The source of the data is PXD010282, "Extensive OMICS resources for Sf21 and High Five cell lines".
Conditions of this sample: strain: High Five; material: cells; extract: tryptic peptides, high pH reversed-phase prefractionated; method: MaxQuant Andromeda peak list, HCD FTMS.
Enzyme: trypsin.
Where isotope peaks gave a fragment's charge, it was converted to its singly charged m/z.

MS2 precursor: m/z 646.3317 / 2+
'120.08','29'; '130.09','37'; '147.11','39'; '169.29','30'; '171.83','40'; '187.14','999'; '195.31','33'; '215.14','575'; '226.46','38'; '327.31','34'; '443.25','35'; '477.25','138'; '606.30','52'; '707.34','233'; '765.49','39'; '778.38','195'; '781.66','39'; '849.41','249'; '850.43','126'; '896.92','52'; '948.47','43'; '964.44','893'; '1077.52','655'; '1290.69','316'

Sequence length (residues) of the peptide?
It has 12 residues.

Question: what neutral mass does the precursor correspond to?
Applying (m/z − 1.00728) × 2 yields 1290.649 Da.

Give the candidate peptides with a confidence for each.
TLIDAATEC[+57.0215]VAK, confident

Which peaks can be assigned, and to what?
y1-NH3	130.09
y1	147.11
a2	187.14
b2	215.14
b4	443.25
y4	477.25
y5	606.30
y6	707.34
y7	778.38
y8	849.41
y9	964.44
y10	1077.52

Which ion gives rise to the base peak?
The peak at m/z 187.14 comes from a2, that is, the first 2 residues (TL), charge 1+, minus CO.

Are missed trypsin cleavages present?
Zero.

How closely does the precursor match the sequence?
That is an error of -0.1 ppm, since the calculated m/z is 646.3318.